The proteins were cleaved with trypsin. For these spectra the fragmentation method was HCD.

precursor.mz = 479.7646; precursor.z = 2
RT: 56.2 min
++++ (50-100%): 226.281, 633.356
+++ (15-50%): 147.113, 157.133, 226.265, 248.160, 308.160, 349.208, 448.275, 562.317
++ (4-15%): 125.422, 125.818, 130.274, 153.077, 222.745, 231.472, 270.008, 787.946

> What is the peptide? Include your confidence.
[-17.0265]-QTIANVTTK [99%]

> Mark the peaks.
147.113: y1; 248.160: y2; 308.160: b3-H2O; 349.208: y3; 448.275: y4; 562.317: y5; 633.356: y6

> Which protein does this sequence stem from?
Small ribosomal subunit protein uS3c (rps3, Q08365, Chlamydomonas reinhardtii), residues 417 to 425.

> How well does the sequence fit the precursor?
From the calculated m/z, 479.7638, an error of +1.6 ppm follows.